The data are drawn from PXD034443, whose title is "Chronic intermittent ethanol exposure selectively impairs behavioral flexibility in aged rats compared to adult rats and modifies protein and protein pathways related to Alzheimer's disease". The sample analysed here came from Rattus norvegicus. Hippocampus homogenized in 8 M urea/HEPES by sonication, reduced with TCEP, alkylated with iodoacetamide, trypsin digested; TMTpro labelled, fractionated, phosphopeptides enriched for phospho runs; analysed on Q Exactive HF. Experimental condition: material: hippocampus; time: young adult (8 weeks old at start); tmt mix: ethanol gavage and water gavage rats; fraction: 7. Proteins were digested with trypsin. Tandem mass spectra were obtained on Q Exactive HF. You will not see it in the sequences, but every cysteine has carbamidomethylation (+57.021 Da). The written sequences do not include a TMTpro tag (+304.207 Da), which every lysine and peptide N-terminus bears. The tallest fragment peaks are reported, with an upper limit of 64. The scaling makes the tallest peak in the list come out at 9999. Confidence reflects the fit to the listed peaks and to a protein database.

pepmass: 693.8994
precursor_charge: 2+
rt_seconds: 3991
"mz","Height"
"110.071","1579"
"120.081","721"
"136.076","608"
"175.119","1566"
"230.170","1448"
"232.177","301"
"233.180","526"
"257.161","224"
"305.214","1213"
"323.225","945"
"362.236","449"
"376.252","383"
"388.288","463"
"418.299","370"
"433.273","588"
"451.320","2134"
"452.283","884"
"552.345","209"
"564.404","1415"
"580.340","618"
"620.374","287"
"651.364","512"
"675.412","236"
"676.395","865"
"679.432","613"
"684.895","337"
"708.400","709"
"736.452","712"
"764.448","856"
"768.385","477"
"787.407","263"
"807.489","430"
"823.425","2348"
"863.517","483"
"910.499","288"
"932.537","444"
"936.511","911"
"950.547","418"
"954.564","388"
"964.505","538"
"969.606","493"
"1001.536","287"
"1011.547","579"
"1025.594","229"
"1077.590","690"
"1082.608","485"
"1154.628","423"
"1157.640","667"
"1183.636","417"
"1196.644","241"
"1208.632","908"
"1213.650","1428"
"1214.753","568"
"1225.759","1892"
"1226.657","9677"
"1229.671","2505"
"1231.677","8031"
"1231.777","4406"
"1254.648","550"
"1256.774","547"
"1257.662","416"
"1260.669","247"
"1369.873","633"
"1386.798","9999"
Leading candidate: ATSSLVSYVR
Assignment confidence: 0.90
Mods: only the fixed ones; Calculated mass: 1385.7839 Da; Mass error: +0.2 ppm; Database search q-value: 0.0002; Protein: Protein FAM234B (Fam234b, D3ZWJ9); Residues: 95-104; Taxon: Rattus norvegicus
Interpreted peaks: 175.119 y1, 910.499 y8, 1011.547 y9, 376.252 b1, 651.364 b4, 764.448 b5, 863.517 b6, 950.547 b7, 257.161 y2-NH3, 932.537 b7-H2O, 736.452 a5, 684.895 precursor-H2O++, 1386.798 precursor, 136.076 imm. Y, 305.214 tag ion
Probably co-isolated: GAFQDLK (2+), giving 433.273 b2, 451.320 y1, 564.404 y2, 580.340 b3, 679.432 y3, 708.400 b4, 807.489 y4, 823.425 b5, 936.511 b6, 954.564 y5, 1025.594 y6